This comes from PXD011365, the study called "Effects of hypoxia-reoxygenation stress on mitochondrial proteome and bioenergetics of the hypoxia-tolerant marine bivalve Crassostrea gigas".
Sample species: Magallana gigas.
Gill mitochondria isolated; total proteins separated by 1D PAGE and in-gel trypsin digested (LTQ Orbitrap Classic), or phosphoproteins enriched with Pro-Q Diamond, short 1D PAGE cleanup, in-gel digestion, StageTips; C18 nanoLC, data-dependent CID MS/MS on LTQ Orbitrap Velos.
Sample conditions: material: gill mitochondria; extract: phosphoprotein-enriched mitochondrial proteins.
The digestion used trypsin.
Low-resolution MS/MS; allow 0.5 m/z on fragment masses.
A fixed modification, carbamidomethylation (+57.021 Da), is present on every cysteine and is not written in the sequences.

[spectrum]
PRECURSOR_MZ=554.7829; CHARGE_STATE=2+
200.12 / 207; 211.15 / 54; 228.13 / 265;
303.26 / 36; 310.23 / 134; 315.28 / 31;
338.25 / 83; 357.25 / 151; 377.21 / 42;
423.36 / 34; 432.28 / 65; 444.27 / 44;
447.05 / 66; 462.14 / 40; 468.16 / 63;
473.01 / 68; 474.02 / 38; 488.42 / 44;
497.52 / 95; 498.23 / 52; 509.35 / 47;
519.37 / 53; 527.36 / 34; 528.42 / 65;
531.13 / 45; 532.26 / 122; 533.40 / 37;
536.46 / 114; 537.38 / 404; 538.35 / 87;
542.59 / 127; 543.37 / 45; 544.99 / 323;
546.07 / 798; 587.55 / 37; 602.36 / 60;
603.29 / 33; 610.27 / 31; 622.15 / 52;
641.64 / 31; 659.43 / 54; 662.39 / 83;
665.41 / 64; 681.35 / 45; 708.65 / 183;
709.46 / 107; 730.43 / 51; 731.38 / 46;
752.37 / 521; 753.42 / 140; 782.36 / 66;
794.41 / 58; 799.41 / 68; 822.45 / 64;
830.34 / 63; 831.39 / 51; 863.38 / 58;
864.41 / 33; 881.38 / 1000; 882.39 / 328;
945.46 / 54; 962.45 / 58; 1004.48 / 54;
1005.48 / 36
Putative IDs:
  NLESQNLYK [0.99]
Modified residues: none | Matched intensity: 61% | Cleavages seen: 7 of 8 | Measured neutral mass: 1107.551 Da | Order taken from the database: N1-L2
Ions assigned: 881.38 y7, 546.07 precursor-H2O++, 752.37 y6, 537.38 y4, 882.39 y7 isotope, 228.13 b2, 200.12 a2, 357.25 b3, 753.42 y6 isotope, 310.23 y2, 538.35 y4 isotope, 799.41 b7, 782.36 b7-NH3, 665.41 y5, 962.45 b8, 863.38 y7-H2O, 211.15 b2-NH3, 945.46 b8-NH3, 444.27 b4, 423.36 y3